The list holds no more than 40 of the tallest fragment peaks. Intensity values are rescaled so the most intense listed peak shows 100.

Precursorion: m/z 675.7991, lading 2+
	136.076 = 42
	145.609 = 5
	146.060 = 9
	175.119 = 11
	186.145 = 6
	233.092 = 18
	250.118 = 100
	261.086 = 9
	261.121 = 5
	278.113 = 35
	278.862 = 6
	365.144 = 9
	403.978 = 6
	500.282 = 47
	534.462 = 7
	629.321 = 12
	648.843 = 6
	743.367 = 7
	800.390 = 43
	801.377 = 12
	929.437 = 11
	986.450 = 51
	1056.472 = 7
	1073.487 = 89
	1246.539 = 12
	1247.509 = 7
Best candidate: NYSGEGNEPVER
Reliability: high, 99%
Modified residues: none
Precursor error: -0.8 ppm
Bond coverage: 8 of 11
Protein match: Bifunctional uridylyltransferase/uridylyl-removing enzyme (glnD, Q8X8Y6)
Organism: Escherichia coli
Residues whose order the peaks leave open: N1-Y2, P9-E11
Fragment annotation: 136.08 [imm(Y)]; 175.12 [y1]; 250.12 [a2]; 261.09 [b2-NH3]; 278.11 [b2]; 365.14 [b3]; 500.28 [y4]; 629.32 [y5]; 743.37 [y6]; 800.39 [y7]; 929.44 [y8]; 986.45 [y9]; 1056.47 [y10-NH3]; 1073.49 [y10]

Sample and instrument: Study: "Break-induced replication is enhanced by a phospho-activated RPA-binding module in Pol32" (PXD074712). Organisms in this study: Escherichia coli and Saccharomyces cerevisiae. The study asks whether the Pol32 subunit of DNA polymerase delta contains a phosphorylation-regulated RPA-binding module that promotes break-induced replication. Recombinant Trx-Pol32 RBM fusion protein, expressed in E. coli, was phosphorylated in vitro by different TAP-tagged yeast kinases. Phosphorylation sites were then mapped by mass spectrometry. Conditions of this sample: material: recombinant Trx-Pol32 RBM (aa 248-264) fusion protein expressed in E. coli; treatment: in vitro kinase reaction with TAP-tagged Rim11. Protease for the digest: trypsin. The measurements used Orbitrap Exploris 480 as the mass spectrometer and HCD for fragmentation.